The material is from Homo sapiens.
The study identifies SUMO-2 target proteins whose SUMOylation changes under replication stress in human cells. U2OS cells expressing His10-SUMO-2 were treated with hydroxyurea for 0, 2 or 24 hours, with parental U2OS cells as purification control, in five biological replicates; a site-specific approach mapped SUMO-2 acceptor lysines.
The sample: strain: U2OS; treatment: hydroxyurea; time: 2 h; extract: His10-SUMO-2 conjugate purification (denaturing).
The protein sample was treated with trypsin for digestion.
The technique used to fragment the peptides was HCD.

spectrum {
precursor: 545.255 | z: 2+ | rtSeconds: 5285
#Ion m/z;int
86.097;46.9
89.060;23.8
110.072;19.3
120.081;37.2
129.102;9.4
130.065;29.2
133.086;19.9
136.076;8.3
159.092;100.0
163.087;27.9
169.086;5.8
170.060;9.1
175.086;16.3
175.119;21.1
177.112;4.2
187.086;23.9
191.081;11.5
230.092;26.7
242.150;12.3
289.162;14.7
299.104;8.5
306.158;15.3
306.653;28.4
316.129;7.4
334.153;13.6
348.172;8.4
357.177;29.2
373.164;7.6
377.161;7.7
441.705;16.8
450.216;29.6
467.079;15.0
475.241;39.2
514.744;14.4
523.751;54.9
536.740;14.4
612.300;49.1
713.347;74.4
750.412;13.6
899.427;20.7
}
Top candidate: (+43.01)-FWTHWNR
Assignment confidence: secure
Close rivals: -
Chemical formula: C52H64N16O11
Calculated monoisotopic mass: 1088.4940 Da
Explained intensity: 59%
Cleavages seen: 6 of 6
Residues the ladder does not order: none
Marked peaks: 110.072 imm H, 120.081 imm F, 159.092 imm W, 163.087 a1, 175.119 y1, 191.081 b1, 289.162 y2, 306.653 y4++, 348.172 y5-H2O++, 357.177 y5++, 377.161 b2, 441.705 y6-NH3++, 450.216 y6++, 475.241 y3, 536.740 precursor-NH3++, 612.300 y4, 713.347 y5, 899.427 y6